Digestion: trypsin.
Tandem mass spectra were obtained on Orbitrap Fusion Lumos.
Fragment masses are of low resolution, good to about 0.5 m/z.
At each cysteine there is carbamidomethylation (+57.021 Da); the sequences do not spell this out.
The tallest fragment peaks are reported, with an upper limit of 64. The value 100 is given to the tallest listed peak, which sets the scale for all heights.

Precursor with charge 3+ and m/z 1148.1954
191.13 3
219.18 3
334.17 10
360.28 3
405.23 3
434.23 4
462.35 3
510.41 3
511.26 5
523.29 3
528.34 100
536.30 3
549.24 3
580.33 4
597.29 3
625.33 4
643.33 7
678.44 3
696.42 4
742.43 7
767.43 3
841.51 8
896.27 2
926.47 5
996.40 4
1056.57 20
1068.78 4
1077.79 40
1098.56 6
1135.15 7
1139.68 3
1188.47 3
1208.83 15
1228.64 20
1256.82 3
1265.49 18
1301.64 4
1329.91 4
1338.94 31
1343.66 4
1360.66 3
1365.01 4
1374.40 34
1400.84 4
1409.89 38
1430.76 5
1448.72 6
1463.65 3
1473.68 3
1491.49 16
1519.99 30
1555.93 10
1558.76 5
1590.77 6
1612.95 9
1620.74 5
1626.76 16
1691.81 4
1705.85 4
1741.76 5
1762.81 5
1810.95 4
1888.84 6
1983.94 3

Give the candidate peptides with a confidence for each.
FADAGYAAFLFDYREFGASDGDSQVVDPAGQR (prob. 0.99)

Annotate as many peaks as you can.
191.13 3 a(2)
219.18 3 b(2)
334.17 10 b(3)
360.28 3 y(3)
405.23 3 b(4)
434.23 4 a(5)
462.35 3 b(5)
510.41 3 y(5)-H2O
511.26 5 y(5)-NH3
523.29 3 unknown
528.34 100 y(5)
536.30 3 unknown
549.24 3 unknown
580.33 4 unknown
597.29 3 a(6)
625.33 4 unknown
643.33 7 y(6)
678.44 3 unknown
696.42 4 b(7)
742.43 7 y(7)
767.43 3 b(8)
841.51 8 y(8)
896.27 2 unknown
926.47 5 unknown
996.40 4 unknown
1056.57 20 y(10)
1068.78 4 unknown
1077.79 40 y(20)++
1098.56 6 unknown
1135.15 7 y(21)++
1139.68 3 unknown
1188.47 3 unknown
1208.83 15 y(22)++
1228.64 20 y(12)
1256.82 3 unknown
1265.49 18 y(23)++
1301.64 4 b(24)++
1329.91 4 unknown
1338.94 31 y(24)++
1343.66 4 y(13)
1360.66 3 unknown
1365.01 4 unknown
1374.40 34 y(25)++
1400.84 4 unknown
1409.89 38 y(26)++
1430.76 5 y(14)
1448.72 6 unknown
1463.65 3 unknown
1473.68 3 unknown
1491.49 16 y(27)++
1519.99 30 y(28)++
1555.93 10 unknown
1558.76 5 y(16)
1590.77 6 b(14)-H2O
1612.95 9 y(30)++
1620.74 5 unknown
1626.76 16 unknown
1691.81 4 unknown
1705.85 4 y(17)
1741.76 5 unknown
1762.81 5 unknown
1810.95 4 unknown
1888.84 6 unknown
1983.94 3 unknown